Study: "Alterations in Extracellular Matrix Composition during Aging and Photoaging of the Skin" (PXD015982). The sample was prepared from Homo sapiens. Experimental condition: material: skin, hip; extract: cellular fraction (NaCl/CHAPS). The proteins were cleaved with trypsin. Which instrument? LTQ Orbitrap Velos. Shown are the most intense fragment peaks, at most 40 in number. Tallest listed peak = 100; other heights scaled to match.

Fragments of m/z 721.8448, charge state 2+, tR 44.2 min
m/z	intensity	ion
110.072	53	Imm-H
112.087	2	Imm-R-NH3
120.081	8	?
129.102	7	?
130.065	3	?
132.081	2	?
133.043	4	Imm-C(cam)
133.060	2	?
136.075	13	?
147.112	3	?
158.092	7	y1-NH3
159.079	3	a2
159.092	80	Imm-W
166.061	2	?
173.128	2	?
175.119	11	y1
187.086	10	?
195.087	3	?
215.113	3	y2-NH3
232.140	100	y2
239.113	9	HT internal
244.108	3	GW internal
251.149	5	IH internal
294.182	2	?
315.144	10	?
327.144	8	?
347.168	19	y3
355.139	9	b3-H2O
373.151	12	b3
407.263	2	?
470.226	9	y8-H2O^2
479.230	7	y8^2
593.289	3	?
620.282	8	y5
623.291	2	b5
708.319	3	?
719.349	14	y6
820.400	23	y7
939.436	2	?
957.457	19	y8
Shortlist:
  EGWIHTVC(cam)IN(deam)GR (confidence 0.99)
PTMs: carbamidomethylation on C8 and deamidation on N10
Calculated monoisotopic mass: 1441.6772 Da
Error: -1.5 ppm
Matched intensity: 82%
Backbone bonds with an ion: 8 of 11
Protein: Complement factor H (CFH, P08603)
Position in protein: 785-796
Taxon: Homo sapiens
Observed mass: 1441.675 Da